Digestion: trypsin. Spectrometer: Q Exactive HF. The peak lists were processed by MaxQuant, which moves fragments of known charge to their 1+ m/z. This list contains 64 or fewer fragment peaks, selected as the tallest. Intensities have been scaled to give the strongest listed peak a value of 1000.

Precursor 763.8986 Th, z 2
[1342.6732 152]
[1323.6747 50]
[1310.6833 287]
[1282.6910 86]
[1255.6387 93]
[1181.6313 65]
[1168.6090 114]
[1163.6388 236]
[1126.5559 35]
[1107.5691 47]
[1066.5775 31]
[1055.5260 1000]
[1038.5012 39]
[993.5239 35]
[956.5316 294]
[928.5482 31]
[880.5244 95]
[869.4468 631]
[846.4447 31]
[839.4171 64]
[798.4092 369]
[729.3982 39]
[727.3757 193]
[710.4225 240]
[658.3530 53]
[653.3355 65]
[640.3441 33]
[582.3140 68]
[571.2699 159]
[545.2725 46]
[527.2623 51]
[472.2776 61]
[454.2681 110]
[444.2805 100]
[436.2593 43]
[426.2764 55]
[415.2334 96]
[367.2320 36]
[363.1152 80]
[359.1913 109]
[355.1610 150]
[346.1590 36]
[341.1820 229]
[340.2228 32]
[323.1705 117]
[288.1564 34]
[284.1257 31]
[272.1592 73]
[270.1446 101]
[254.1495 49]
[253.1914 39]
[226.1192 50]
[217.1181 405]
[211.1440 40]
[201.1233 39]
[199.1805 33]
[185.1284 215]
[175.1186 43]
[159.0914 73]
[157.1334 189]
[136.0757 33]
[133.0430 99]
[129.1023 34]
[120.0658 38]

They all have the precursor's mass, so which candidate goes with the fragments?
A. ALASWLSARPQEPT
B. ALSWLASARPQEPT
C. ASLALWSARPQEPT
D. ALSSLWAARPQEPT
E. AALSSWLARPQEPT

Candidate D. Totals of matched b and y ions: 12 for A, 14 for B, 12 for C, 20 for D and 10 for E.

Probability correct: 99%
Interpreted peaks:
120.07  y1+
217.12  y2+
346.16  y3+
571.27  y5+
727.38  y6+
798.41  y7+
869.45  y8+
1055.53  y9+
1168.61  y10+
1255.64  y11+
1342.67  y12+
185.13  b2+
272.16  b3+
359.19  b4+
472.28  b5+
658.35  b6+
729.40  b7+
956.53  b9+
1181.63  b11+
1310.68  b12+
1038.50  y9-NH3+
254.15  b3-H2O+
341.18  b4-H2O+
454.27  b5-H2O+
640.34  b6-H2O+
1163.64  b11-H2O+
582.31  b11-H2O++
157.13  a2+
444.28  a5+
1282.69  a12+
201.12  internal-LS
226.12  internal-PQ
270.14  internal-LSS-H2O
288.16  internal-LSS
355.16  internal-PQE
159.09  imm W